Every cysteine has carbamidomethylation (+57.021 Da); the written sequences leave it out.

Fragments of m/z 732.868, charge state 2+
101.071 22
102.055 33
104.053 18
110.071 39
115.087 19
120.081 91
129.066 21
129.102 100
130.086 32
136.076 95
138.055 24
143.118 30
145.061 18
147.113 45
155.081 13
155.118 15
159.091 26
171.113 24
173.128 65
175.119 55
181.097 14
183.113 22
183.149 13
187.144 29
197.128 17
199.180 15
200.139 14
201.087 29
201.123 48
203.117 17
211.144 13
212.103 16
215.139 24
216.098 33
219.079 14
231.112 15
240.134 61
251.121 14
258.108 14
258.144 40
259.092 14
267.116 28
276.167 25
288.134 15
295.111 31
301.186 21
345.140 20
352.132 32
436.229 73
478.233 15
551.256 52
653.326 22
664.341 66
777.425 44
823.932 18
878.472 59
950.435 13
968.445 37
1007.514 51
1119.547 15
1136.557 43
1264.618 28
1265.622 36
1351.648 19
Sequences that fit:
1. LSGAEETLLDFNR, near certain, 99%
Intensity explained: 56% | Backbone bonds with an ion: 11 of 12 | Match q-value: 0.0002 | Protein: Aspartyl/glutamyl-tRNA(Asn/Gln) amidotransferase subunit B (gatB, B5Y6U9) | Residues: 136-148 | Protein's organism: Coprothermobacter proteolyticus | Observed mass: 1463.721 Da | Stretches of unproven order: F11-N12
Interpreted peaks:
ion	m/z
int. GA-CO	101.07
Imm-E	102.06
Imm-F	120.08
int. GA	129.07
int. SG	145.06
a(2)+	173.13
y(1)+	175.12
b(2)-H2O+	183.11
int. TL-CO	187.14
int. TL-H2O	197.13
int. AE	201.09
b(2)+	201.12
int. TL	215.14
int. SGA	216.10
b(3)-H2O+	240.13
int. GAE	258.11
b(3)+	258.14
int. EE	259.09
int. SGAE	345.14
y(3)+	436.23
y(4)+	551.26
y(5)+	664.34
y(6)+	777.43
y(7)+	878.47
y(8)+	1007.51
y(9)+	1136.56
y(11)+	1264.62
y(11)+ iso1	1265.62
y(12)+	1351.65

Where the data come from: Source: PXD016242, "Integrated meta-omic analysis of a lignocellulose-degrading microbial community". Conditions of this sample: organism: SEM1b microbial consortium (Ruminiclostridium thermocellum, Coprothermobacter proteolyticus, Methanothermobacter thermautotrophicus and others); material: cells from culture; medium: spruce cellulose medium; time: 13 h. The digesting enzyme was trypsin. Fragmentation was carried out by HCD, with Q Exactive as the instrument.